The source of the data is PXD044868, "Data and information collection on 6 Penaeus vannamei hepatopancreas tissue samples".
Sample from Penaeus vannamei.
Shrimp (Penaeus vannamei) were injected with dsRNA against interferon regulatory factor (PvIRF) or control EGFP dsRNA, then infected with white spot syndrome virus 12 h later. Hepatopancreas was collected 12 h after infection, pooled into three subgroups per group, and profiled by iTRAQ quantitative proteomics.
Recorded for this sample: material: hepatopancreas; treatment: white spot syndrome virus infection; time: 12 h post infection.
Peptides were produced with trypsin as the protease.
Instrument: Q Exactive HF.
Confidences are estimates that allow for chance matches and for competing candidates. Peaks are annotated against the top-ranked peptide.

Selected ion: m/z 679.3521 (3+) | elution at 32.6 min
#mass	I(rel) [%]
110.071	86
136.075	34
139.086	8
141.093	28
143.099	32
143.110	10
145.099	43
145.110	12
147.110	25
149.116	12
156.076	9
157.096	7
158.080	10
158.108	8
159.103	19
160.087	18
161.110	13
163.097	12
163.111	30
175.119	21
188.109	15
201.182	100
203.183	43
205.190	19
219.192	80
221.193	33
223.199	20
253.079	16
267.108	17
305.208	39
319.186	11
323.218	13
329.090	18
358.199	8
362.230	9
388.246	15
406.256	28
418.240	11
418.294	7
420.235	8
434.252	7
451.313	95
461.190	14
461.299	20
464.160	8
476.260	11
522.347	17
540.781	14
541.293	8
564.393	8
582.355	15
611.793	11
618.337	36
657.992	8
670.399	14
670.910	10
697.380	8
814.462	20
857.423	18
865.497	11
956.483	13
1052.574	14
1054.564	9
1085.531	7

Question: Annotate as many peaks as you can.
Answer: 451.313 y1 +K[+304.2054] | 582.355 y2 +M | 697.380 y3 +D | 857.423 y4 +C[+57.0215] | 956.483 y5 +V | 1085.531 y6 +E | 611.793 y7++ +H | 406.256 b1 +[+304.2054]-T | 618.337 b3 +PD | 814.462 b5 +PV | 476.260 b6++ +H | 540.781 b7++ +E | 110.071 Imm-H

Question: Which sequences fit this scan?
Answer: [+304.2054]-TPDPVHEVC[+57.0215]DMK[+304.2054] (prob. 0.99)

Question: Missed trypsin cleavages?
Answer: None present.

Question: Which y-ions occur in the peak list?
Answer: y1, y2, y3, y4, y5, y6 and y7.

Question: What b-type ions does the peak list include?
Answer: b1, b3, b5, b6 and b7.

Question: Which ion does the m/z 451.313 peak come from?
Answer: Peak at m/z 451.313, assigned y1: the last residue (K), charge 1+.